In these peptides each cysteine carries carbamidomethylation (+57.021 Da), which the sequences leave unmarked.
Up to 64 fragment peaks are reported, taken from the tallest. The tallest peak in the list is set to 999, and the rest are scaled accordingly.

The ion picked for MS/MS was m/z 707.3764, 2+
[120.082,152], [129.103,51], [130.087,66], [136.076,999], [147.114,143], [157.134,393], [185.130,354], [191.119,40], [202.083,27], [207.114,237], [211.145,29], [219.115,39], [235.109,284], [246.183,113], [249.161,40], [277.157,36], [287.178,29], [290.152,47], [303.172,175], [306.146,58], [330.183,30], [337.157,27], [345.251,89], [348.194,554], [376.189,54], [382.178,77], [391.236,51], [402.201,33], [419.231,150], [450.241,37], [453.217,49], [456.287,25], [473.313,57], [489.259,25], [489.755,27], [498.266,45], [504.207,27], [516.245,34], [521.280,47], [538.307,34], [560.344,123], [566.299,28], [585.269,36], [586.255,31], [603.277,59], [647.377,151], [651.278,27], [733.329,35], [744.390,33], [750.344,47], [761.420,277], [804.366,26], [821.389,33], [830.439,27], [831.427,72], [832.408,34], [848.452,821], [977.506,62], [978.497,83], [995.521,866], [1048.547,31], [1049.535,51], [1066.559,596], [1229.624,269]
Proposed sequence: ALYAFSNSSQVVK
Reliability: 0.99
Modifications: none
Calculated mass: 1412.7300 Da
From protein: Aldehyde dehydrogenase family 3 member B1 (ALDH3B1, P43353)
Location: 363-375
Order taken from the database: A1-L2
Ions assigned: 147.11 is y1; 246.18 is y2; 345.25 is y3; 473.31 is y4; 560.34 is y5; 647.38 is y6; 761.42 is y7; 848.45 is y8; 995.52 is y9; 498.27 is y9++; 1066.56 is y10; 1229.62 is y11; 185.13 is b2; 348.19 is b3; 419.23 is b4; 566.30 is b5; 129.10 is y1-H2O; 130.09 is y1-NH3; 456.29 is y4-NH3; 744.39 is y7-NH3; 830.44 is y8-H2O; 831.43 is y8-NH3; 977.51 is y9-H2O; 978.50 is y9-NH3; 489.26 is y9-H2O++; 489.76 is y9-NH3++; 1048.55 is y10-H2O; 1049.54 is y10-NH3; 330.18 is b3-H2O; 750.34 is b7-NH3; 157.13 is a2; 391.24 is a4; 538.31 is a5; 191.12 is internal AF-CO; 202.08 is internal SN; 207.11 is internal YA-CO; 219.12 is internal AF; 235.11 is internal YA; 249.16 is internal LY-CO; 277.16 is internal LY; 306.15 is internal AFS; 382.18 is internal YAF; 402.20 is internal SSQV; 120.08 is Imm-F; 136.08 is Imm-Y

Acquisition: Sample origin: Homo sapiens. Fragmentation method: HCD.